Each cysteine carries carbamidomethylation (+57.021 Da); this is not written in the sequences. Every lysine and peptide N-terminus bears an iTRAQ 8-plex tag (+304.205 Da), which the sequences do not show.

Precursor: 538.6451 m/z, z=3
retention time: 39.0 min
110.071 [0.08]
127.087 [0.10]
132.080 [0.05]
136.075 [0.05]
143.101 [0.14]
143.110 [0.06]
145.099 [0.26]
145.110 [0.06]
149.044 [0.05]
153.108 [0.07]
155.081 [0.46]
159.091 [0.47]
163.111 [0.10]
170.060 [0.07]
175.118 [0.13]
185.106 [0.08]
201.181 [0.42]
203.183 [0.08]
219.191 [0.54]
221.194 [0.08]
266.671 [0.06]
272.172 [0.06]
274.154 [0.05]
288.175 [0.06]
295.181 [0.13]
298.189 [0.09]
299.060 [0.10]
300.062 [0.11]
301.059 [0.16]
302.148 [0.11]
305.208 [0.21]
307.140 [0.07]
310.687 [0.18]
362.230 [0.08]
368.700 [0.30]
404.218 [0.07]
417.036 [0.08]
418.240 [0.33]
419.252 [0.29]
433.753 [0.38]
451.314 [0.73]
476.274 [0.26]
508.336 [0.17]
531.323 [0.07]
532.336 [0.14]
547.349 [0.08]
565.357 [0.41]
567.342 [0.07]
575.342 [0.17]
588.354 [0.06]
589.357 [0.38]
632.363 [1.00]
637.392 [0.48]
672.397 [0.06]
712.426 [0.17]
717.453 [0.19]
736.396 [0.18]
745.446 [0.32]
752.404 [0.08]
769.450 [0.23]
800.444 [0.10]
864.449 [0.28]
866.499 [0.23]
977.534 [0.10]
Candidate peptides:
  NLGM[Oxidation]AGLWK, very strong, 99%
Modified residues: oxidation on M4
Precursor error: -5.3 ppm
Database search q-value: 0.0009
Protein's organism: Penaeus vannamei
Residues whose order the peaks leave open: A5-G6
Marked peaks: 159.091 W immonium; 305.208 tag ion; 310.687 y(2)-NH3 2+; 419.252 b(1); 451.314 y(1); 532.336 b(2); 589.357 b(3); 637.392 y(2); 672.397 b(4)-CH4SO; 736.396 b(4); 864.449 b(6); 977.534 b(7)
Further peaks fit a co-eluting peptide: GNVGIPGFGGK [z=3] - 476.274 b(2); 508.336 y(2); 565.357 y(3); 575.342 b(3); 632.363 b(4); 712.426 y(4); 745.446 b(5); 769.450 y(5); 866.499 y(6)

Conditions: The sample was obtained from Penaeus vannamei. Shrimp (Penaeus vannamei) were injected with dsRNA against interferon regulatory factor (PvIRF) or control EGFP dsRNA, then infected with white spot syndrome virus 12 h later. Hepatopancreas was collected 12 h after infection, pooled into three subgroups per group, and profiled by iTRAQ quantitative proteomics. Experimental condition: material: hepatopancreas; treatment: white spot syndrome virus infection; time: 12 h post infection. The proteins underwent trypsin digestion. Source instrument: Q Exactive HF.